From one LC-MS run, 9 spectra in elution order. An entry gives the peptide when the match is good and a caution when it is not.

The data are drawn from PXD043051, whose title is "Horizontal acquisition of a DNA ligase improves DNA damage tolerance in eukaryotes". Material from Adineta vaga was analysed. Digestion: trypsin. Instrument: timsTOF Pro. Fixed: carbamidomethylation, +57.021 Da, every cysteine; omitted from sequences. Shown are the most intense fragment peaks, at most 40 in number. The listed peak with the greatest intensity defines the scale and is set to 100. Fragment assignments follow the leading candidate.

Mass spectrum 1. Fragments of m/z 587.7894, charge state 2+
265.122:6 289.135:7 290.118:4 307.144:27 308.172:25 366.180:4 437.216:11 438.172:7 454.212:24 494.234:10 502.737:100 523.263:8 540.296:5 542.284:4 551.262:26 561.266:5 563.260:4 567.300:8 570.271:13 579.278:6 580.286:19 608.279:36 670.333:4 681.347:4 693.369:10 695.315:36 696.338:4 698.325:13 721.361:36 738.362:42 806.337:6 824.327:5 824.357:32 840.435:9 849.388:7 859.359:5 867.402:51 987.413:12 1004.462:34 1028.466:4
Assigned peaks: 502.737: y8(2+), 867.402: y7, 738.362: y6, 608.279: b6, 721.361: b7, 1004.462: y8, 307.144: y2, 308.172: b3, 454.212: y3, 580.286: a6, 437.216: b4, 693.369: a7, 494.234: b5, 567.300: y4, 289.135: y2-18, 849.388: y7-18, 438.172: internal HEGN, 579.278: precursor-17(2+), 681.347: y5, 290.118: y2-17, 366.180: internal VHE, 1028.466: b9
Proposed peptide: AVHEGNIFCK
Est. probability: 0.99
Modified residues: only the fixed ones
Monoisotopic mass: 1173.5601 Da
Intensity explained: 71%
Stretches of unproven order: A1-V2

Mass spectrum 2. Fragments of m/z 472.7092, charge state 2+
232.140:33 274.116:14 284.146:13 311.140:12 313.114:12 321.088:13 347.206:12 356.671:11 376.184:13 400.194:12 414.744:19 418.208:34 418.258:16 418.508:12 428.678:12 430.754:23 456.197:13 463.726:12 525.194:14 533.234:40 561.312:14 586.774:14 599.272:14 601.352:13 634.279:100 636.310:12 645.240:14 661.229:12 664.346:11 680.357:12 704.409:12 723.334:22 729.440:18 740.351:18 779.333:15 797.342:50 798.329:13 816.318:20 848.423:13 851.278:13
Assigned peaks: 634.279: y6, 797.342: y7, 533.234: y5, 418.208: y4, 232.140: y2, 779.333: y7-18, 400.194: y4-18, 311.140: b2
Proposed peptide: FYTDAN[+0.9840]GR
Est. probability: 0.98
Modified residues: deamidation on N6
Monoisotopic mass: 943.4036 Da
Intensity explained: 40%
Stretches of unproven order: A5-N6, G7-R8

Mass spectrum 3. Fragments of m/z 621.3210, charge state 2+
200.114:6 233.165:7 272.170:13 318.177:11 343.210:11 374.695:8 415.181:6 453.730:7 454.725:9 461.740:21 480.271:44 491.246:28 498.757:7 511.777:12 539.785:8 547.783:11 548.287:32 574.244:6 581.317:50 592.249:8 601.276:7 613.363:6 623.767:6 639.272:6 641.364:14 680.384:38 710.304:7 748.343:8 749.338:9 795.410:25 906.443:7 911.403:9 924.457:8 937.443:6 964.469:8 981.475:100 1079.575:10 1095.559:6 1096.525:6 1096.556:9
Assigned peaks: -
Proposed peptide: no confident match

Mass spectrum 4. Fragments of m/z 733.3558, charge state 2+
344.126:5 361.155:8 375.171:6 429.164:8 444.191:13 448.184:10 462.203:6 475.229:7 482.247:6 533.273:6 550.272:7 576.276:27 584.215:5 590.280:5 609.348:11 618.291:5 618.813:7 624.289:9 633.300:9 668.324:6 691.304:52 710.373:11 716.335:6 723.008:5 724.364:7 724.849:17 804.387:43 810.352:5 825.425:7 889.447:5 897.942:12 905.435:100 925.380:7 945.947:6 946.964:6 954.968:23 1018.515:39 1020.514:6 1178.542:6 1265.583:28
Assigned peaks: 905.435: y8, 691.304: y6, 804.387: y7, 1018.515: y9, 1265.583: y11, 576.276: y5, 724.849: precursor-17(2+), 448.184: b4, 624.289: y11-18(2+), 633.300: y11(2+), 361.155: internal SCL, 1178.542: y10, 375.171: internal CLT, 462.203: internal SCLT
Proposed peptide: TVSCLTIDSNGE[+14.0157]R
Est. probability: 0.65
Other candidates: TVSCLTID[+14.0157]SNGER (0.05); TVSCLTIDSNGER[+14.0157] (0.05)
The site of the modification is ambiguous.

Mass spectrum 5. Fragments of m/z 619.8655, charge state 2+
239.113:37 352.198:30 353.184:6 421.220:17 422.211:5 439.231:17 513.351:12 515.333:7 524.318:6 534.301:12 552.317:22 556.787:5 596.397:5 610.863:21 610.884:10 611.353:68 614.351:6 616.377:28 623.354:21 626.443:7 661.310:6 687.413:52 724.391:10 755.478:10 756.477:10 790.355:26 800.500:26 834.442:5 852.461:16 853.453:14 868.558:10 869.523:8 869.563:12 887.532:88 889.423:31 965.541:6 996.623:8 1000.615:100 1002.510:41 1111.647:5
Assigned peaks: -
Proposed peptide: no peptide assigned

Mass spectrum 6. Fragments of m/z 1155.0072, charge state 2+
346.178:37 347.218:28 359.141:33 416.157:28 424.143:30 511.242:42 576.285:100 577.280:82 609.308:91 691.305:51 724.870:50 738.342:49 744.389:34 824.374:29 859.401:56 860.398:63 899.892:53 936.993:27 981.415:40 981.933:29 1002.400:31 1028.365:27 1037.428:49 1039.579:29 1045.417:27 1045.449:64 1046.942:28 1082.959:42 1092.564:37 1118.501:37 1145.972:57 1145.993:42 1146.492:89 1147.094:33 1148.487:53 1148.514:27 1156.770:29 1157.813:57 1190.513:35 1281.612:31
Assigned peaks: 576.285: y4, 609.308: b5, 1146.492: precursor-17(2+) M+1, 1045.449: y17(2+), 860.398: y7 M+1, 859.401: y7, 899.892: y15(2+), 691.305: y5, 738.342: b6, 1145.993: precursor-17(2+), 981.415: y16(2+), 1118.501: y9, 1190.513: b10, 1002.400: y8-17, 416.157: internal DWN
Proposed peptide: AFQYVEQ[+0.9840]HGEVCPADWNEK with an M+1 precursor
Est. probability: 0.45

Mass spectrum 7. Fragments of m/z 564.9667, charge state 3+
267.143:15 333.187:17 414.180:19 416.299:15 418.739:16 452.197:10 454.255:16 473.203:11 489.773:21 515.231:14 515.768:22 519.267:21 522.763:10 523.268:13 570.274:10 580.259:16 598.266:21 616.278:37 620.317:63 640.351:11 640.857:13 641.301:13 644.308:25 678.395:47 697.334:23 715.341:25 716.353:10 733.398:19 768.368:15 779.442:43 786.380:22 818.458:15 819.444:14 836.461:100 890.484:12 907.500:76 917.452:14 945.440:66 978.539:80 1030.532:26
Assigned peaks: 836.461: y7, 978.539: y9, 907.500: y8, 678.395: y5, 779.442: y6, 616.278: b7, 715.341: b8, 697.334: b8-18, 786.380: b9, 489.773: y9(2+), 598.266: b7-18, 414.180: b5, 454.255: y8(2+), 418.739: y7(2+), 768.368: b9-18, 818.458: y7-18, 416.299: y3, 515.231: b6, 819.444: y7-17, 640.857: y12(2+) M+1, 890.484: y8-17, 640.351: y12(2+)
Proposed peptide: AGT[-18.0106]MATTVAAGTDFLKR
Est. probability: 0.75

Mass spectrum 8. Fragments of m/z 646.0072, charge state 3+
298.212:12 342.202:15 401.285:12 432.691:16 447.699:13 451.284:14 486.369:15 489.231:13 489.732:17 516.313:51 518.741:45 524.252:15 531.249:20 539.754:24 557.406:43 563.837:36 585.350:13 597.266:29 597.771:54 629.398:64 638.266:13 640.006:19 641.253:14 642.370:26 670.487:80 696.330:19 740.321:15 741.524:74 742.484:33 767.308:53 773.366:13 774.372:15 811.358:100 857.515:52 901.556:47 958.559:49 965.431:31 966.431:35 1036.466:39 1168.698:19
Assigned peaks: 629.398: y5, 597.771: b10(2+) M+1, 767.308: b6, 857.515: y7, 516.313: y4, 958.559: y8, 742.484: y6, 597.266: b10(2+), 539.754: b9(2+), 1168.698: y10, 640.006: precursor-17(3+), 489.732: b8(2+) M+1, 432.691: b7(2+), 342.202: internal N[+0.9840]LI, 489.231: b8(2+), 638.266: b5, 401.285: y3
Proposed peptide: YAHEHEPITN[+0.9840]LIDIIR with an M+1 precursor
Est. probability: 0.90
Modified residues: deamidation on N10
Monoisotopic mass: 1933.9898 Da
Intensity explained: 42%
Stretches of unproven order: Y1-H5, I14-R16

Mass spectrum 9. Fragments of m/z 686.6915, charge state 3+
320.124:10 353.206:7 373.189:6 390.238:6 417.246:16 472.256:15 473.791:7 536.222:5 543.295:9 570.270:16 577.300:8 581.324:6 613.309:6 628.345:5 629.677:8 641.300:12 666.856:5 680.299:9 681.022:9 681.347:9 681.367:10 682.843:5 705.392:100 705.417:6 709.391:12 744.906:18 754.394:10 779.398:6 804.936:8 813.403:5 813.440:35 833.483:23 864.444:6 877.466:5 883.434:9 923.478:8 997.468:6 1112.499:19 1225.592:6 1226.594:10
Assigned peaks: -
Proposed peptide: no reliable match